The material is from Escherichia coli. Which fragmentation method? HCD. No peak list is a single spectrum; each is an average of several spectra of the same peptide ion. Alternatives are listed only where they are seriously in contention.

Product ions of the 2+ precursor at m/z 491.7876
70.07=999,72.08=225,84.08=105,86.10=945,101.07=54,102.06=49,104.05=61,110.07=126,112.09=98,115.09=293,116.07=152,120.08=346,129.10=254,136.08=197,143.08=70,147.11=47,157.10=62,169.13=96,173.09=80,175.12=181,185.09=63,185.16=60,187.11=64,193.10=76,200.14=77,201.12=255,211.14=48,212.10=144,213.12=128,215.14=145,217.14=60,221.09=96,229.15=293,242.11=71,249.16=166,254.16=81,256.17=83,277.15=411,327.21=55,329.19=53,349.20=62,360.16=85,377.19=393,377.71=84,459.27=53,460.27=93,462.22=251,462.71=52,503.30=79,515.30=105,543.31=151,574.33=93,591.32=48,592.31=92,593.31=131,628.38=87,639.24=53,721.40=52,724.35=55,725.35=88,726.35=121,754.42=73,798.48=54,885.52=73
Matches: {"PSGLLSVPGR": "99%"}
Chemical formula: C43H75N13O13; Monoisotopic mass: 981.5607 Da; Explained intensity: 32%; From protein: Dual-specificity RNA pseudouridine synthase RluA (rluA, P0AA37); Position in protein: 29-38; Species: Escherichia coli
Fragment matches: Imm-P at 70.07 | Imm-L/I at 86.10 | Imm-V at 72.08 | y1 at 175.12 | y5 at 515.30 | Imm-R-NH3 at 112.09 | y6 at 628.38 | y9 at 885.52 | b3 at 242.11 | b2 at 185.09 | a2 at 157.10 | y8 at 798.48 | y3 at 329.19